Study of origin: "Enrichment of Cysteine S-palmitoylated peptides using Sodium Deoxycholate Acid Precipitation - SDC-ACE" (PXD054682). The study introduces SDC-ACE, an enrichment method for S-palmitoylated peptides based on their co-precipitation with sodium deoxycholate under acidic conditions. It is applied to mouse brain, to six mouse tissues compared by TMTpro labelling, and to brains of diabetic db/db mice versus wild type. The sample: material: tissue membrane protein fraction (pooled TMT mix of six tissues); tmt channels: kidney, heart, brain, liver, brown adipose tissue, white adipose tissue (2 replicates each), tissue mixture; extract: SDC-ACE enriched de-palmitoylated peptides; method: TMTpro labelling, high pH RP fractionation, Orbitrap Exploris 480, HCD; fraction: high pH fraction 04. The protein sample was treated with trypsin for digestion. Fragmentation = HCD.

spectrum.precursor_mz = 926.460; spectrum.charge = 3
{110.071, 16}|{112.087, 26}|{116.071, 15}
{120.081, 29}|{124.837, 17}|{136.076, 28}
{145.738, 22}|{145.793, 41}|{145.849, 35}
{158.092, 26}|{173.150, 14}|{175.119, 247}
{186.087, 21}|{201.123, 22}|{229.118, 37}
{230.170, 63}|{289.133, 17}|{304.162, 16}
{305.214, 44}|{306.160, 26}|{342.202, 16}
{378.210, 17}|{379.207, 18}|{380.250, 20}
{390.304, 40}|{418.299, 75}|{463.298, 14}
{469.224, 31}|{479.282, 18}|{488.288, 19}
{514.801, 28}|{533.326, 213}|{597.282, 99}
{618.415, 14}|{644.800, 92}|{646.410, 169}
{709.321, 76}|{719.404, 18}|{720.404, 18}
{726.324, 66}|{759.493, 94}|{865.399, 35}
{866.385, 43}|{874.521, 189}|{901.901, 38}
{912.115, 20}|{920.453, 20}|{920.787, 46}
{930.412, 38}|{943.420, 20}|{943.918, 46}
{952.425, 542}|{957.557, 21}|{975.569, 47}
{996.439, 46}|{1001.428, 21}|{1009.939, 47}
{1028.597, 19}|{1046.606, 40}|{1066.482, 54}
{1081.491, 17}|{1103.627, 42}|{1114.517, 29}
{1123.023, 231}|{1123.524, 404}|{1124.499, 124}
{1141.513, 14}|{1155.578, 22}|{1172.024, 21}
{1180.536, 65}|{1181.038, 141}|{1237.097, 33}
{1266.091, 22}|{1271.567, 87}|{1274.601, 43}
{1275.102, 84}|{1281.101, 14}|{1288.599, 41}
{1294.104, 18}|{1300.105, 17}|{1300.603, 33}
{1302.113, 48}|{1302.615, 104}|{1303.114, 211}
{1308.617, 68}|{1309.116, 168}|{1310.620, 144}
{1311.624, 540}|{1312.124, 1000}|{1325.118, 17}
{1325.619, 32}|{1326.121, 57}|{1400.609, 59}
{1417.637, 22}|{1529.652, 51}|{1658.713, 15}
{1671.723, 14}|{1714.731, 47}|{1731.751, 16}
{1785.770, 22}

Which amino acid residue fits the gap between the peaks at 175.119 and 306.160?
They sit 131.041 apart, and that matches methionine (M) (residue mass 131.040).

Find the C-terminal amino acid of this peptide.
Arginine, i.e. R.

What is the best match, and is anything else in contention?
- [TMTpro]-LDILDTAGQEEFGAMREQYMR: almost certain, 99%

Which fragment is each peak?
112.087 -> Imm-R-NH3, 120.081 -> Imm-F, 136.076 -> Imm-Y, 158.092 -> y1-NH3, 175.119 -> y1, 186.087 -> int. GQ, 201.123 -> int. DI-CO, 229.118 -> int. DI, 289.133 -> y2-NH3, 305.214 -> whole tag, 306.160 -> y2, 342.202 -> int. DIL, 390.304 -> a1, 418.299 -> b1, 469.224 -> y3, 533.326 -> b2, 597.282 -> y4, 618.415 -> a3, 644.800 -> y10^2, 646.410 -> b3, 709.321 -> y11^2, 726.324 -> y5, 759.493 -> b4, 865.399 -> y6-NH3, 866.385 -> y14^2, 874.521 -> b5, 901.901 -> y15^2, 920.453 -> precursor-H2O^3, 920.787 -> precursor-NH3^3, 943.420 -> y16-H2O^2, 943.918 -> y16-NH3^2, 952.425 -> y16^2, 957.557 -> b6-H2O, 975.569 -> b6, 996.439 -> y7-NH3, 1001.428 -> y17-NH3^2, 1009.939 -> y17^2, 1028.597 -> b7-H2O, 1046.606 -> b7, 1066.482 -> y18^2, 1103.627 -> b8, 1114.517 -> y19-NH3^2, 1123.023 -> y19^2, 1123.524 -> y9-H2O, 1124.499 -> y9-NH3, 1172.024 -> y20-NH3^2, 1180.536 -> y20^2, 1181.038 -> y20^2 13C, 1271.567 -> y10-NH3, 1288.599 -> y10, 1400.609 -> y11-NH3, 1417.637 -> y11, 1529.652 -> y12-NH3, 1714.731 -> y14-NH3, 1731.751 -> y14, 1785.770 -> y15-NH3